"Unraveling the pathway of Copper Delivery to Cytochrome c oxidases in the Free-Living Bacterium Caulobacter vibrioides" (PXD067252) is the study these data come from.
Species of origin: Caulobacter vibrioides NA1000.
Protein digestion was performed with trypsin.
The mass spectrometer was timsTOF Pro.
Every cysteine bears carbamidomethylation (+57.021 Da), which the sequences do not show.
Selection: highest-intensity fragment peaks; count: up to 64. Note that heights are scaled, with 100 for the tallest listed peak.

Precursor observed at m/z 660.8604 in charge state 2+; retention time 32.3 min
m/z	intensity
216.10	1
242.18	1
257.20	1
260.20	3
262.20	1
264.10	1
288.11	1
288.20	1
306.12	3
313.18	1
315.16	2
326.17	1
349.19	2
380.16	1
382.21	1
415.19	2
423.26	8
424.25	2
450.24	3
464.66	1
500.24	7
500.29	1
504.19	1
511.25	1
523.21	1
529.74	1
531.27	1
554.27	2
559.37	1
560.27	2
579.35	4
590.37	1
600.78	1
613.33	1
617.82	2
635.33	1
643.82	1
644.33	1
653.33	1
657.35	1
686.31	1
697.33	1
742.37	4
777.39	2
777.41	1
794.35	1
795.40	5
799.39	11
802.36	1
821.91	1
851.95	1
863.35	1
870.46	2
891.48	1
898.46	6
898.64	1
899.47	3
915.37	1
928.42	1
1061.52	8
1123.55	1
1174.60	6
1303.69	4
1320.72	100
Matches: {"REVDLEGVYLK": "almost certain"}
Error: -1.7 ppm; Intensity explained: 68%; Backbone bonds with an ion: 7 of 10; Protein match: ABC-type multidrug transport system, ATPase component (CCNA_01335, A0A0H3C936); Location: 280-290; Measured neutral mass: 1319.706 Da; Specificity: one end was not made by the enzyme; Residues the ladder does not order: R1-D4
Assigned peaks: 242.18 = y2-H2O, 260.20 = y2, 423.26 = y3, 500.24 = b4, 531.27 = b9++, 579.35 = y5, 613.33 = b5, 742.37 = b6, 799.39 = b7, 870.46 = a8, 898.46 = b8, 1061.52 = b9, 1174.60 = b10, 1320.72 = parent